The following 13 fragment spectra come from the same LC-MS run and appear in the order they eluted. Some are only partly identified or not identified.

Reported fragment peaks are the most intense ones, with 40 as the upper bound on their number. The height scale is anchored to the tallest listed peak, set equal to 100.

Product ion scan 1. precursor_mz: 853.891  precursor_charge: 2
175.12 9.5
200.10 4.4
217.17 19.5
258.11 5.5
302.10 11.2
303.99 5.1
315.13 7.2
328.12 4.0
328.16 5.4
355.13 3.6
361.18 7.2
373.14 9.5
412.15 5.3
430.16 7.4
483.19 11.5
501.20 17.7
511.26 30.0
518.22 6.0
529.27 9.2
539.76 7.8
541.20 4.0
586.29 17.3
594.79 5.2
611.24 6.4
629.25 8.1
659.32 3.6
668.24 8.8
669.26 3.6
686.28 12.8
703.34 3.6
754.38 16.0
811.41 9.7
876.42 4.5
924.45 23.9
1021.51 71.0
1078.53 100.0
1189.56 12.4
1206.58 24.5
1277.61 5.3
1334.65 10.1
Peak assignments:
315.13	b3
355.13	b4-NH3
483.19	b5-H2O
501.20	b5
659.32	y11-H2O++
1189.56	y10-NH3
1206.58	y10
ID: DAQGELM(+15.99)VYPYYGGK
Confidence: 25%
Runners-up: something unlisted, probability 75%
Precursor neutral mass: 1705.767 Da

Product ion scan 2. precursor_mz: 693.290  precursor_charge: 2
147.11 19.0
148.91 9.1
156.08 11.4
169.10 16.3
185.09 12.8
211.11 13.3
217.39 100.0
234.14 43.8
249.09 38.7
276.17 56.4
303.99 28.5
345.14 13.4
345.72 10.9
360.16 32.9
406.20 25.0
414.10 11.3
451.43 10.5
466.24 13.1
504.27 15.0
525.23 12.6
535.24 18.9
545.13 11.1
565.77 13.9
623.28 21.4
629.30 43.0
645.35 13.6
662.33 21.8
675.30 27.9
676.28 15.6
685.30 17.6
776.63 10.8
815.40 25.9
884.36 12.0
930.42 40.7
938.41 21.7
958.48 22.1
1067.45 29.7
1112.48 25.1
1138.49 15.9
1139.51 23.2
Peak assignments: no assignments
ID: not identified
Precursor neutral mass: 1384.565 Da

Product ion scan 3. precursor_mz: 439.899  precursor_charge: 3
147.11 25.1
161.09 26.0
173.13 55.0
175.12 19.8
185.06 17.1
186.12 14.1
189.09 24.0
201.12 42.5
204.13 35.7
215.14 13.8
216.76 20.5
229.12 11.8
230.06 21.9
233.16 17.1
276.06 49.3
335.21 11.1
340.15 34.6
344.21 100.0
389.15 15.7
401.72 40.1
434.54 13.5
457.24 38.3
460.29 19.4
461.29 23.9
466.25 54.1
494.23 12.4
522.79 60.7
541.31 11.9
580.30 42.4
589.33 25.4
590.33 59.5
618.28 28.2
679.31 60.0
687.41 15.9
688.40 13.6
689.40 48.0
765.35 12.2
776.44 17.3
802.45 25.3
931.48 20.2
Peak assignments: no assignments
ID: no confident match
Precursor neutral mass: 1316.675 Da

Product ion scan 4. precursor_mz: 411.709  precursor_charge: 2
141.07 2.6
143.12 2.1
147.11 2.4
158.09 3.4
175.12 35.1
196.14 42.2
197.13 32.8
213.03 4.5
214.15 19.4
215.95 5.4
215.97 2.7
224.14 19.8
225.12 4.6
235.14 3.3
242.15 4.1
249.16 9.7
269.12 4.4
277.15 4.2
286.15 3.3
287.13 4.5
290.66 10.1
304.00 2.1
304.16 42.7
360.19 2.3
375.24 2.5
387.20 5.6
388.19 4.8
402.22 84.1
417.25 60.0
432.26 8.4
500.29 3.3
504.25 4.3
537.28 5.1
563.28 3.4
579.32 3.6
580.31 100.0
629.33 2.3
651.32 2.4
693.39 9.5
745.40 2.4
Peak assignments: no assignments
ID: unassigned
Precursor neutral mass: 821.403 Da

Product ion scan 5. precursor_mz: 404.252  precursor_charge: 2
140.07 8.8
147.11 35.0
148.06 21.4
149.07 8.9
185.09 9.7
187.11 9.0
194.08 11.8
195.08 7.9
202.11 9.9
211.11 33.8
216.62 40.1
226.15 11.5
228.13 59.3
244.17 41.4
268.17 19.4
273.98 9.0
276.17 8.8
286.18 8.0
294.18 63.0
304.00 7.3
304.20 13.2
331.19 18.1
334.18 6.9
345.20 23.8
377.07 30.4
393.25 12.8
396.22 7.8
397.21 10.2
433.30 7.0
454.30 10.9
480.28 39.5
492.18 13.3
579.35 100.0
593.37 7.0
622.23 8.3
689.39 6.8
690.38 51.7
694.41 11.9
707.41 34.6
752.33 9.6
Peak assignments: no assignments
ID: no reliable match
Precursor neutral mass: 806.489 Da

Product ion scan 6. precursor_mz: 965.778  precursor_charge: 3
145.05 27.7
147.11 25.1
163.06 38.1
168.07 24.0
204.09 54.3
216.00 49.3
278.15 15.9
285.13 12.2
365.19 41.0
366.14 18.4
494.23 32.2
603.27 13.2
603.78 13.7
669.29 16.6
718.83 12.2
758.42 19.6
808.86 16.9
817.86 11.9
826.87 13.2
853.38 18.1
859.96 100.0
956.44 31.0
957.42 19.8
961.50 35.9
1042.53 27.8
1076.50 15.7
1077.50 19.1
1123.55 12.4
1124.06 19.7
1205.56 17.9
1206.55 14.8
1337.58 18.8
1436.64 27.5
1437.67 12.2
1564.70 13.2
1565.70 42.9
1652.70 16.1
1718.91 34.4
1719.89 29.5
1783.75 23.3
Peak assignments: no assignments
ID: no reliable match
Precursor neutral mass: 2894.312 Da
Some peaks fit a peptide that may have been co-isolated: LAEQAERYDEMVESMK (2+, m/z 964.94): y1 147.11, y2 278.15, y3 365.19, y4 494.23, y7 853.38, b9 1076.50, b13 1564.70

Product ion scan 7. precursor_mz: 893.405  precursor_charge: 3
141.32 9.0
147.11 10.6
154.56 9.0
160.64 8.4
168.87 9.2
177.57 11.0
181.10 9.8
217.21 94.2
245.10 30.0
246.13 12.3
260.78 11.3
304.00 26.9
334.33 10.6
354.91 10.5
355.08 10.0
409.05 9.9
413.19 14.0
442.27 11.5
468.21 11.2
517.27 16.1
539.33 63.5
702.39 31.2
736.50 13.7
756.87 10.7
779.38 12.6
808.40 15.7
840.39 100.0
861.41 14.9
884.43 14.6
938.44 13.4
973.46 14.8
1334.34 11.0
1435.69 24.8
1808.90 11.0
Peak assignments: no assignments
ID: no confident match
Precursor neutral mass: 2677.193 Da

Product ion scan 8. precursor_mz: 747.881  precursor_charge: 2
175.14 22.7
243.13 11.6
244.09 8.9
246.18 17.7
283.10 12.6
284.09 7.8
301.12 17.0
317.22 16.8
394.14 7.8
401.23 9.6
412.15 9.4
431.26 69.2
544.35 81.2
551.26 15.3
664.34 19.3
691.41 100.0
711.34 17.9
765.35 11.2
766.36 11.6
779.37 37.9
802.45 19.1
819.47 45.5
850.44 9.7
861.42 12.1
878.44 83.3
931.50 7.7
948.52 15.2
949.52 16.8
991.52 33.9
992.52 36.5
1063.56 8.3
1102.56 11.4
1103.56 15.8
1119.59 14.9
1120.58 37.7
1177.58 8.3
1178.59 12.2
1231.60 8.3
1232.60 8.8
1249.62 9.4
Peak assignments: no assignments
ID: none found
Precursor neutral mass: 1493.747 Da

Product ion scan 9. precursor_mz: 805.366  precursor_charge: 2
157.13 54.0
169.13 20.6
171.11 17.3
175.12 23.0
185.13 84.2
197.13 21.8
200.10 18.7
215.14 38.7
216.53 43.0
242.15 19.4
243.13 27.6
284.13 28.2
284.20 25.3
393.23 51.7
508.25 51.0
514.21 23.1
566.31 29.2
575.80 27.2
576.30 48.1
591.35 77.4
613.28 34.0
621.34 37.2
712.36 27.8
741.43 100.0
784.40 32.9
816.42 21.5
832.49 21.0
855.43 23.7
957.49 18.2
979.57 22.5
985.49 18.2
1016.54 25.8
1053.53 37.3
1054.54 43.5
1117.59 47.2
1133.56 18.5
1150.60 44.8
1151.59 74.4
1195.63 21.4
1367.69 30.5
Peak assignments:
175.12	y1
566.31	y4
985.49	y8
ID: WYQM(+15.99)GAYQPFFR
Confidence: 60%
Runners-up: something unlisted, probability 40%
Precursor neutral mass: 1608.717 Da

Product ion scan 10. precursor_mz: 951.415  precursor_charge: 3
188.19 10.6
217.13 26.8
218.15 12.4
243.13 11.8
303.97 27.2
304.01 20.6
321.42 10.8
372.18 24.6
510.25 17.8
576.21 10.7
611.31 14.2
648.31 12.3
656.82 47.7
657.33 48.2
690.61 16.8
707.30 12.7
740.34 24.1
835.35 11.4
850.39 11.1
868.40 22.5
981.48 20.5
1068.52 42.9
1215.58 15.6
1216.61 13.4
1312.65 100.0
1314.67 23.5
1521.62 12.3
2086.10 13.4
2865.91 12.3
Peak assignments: no assignments
ID: no peptide assigned
Precursor neutral mass: 2851.223 Da

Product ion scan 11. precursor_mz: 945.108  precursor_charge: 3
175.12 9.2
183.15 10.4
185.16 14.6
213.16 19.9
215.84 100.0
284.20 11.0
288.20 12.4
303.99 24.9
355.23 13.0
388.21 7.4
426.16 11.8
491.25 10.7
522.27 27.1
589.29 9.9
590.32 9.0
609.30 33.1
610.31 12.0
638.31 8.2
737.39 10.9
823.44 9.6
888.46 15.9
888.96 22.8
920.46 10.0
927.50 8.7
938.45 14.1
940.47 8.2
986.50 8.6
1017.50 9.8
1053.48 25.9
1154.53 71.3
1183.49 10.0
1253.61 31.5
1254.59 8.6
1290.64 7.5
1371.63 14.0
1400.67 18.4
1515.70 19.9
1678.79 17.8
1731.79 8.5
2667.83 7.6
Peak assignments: no assignments
ID: not identified
Precursor neutral mass: 2832.302 Da

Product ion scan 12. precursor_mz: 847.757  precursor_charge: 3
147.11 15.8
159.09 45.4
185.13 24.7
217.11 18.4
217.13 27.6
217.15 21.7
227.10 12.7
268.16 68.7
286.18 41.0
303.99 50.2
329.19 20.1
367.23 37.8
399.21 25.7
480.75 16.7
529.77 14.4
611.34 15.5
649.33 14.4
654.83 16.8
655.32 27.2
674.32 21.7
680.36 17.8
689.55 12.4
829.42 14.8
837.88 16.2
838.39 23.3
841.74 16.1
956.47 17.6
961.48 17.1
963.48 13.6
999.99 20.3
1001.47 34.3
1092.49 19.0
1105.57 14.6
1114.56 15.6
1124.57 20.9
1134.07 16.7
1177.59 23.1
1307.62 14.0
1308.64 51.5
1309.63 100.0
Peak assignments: no assignments
ID: unknown
Precursor neutral mass: 2540.249 Da

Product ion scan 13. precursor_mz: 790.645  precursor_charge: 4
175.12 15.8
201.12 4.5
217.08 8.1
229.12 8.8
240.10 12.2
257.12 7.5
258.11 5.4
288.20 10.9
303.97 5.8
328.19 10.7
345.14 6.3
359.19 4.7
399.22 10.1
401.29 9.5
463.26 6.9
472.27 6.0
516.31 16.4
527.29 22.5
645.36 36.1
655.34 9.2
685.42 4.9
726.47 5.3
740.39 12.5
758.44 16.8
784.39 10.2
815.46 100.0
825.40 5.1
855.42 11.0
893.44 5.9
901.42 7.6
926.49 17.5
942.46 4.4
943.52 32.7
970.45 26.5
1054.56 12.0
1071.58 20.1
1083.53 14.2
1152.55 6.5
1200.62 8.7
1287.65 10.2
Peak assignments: no assignments
ID: unknown
Precursor neutral mass: 3158.551 Da

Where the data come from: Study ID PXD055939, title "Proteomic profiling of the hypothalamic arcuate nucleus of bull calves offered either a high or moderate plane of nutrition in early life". Species of origin: Bos taurus. The study asks how a high versus moderate plane of nutrition from 2 to 12 weeks of age affects the proteome of the hypothalamic arcuate nucleus in dairy bull calves, in the context of earlier reproductive development. Arcuate nucleus tissue was collected at 12 weeks of age from calves in both diet groups and analysed by label-free proteomics, alongside miRNA and mRNA sequencing. The sample: material: hypothalamic arcuate nucleus. Peptides were produced with trypsin as the protease. Instrument and fragmentation method: Q Exactive HF, HCD.